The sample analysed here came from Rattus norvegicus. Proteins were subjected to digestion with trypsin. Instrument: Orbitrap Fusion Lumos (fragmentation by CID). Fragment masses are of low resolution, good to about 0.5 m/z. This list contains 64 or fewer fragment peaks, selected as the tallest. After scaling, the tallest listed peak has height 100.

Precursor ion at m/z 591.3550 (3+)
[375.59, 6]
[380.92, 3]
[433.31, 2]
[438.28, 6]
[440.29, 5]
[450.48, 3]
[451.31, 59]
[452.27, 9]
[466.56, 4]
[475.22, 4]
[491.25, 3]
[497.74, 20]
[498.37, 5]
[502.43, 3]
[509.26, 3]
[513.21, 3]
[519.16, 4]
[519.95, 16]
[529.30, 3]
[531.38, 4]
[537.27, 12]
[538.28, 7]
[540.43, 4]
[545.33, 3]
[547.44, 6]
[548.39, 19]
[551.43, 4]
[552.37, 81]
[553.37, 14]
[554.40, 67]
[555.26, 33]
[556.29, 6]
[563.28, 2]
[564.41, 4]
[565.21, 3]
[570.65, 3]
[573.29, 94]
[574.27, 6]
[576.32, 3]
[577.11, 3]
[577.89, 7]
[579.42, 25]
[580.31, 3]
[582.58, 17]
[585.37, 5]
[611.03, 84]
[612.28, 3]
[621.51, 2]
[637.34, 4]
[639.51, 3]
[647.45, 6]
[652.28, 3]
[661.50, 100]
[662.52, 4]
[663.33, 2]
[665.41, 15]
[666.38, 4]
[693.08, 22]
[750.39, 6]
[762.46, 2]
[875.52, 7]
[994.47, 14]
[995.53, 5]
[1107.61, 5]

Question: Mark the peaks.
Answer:
451.31 y1
452.27 y1 isotope
497.74 b6(2+)
552.37 y2
553.37 y2 isotope
554.40 b7(2+)
611.03 b8(2+)
637.34 b3
647.45 y3-H2O
661.50 b9(2+)
665.41 y3
666.38 y3 isotope
750.39 b4
994.47 b6
995.53 b6 isotope
1107.61 b7

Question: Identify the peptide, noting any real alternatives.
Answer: [+304.2071]-GQFIEDLITK[+304.2071] (prob. 0.99)

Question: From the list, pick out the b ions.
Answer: b3, b4, b6, b7, b8 and b9.

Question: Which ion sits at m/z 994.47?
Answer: mz=994.47; ion=b6; description=the first 6 residues (GQFIED), charge 1+

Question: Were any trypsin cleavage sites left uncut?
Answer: No, none.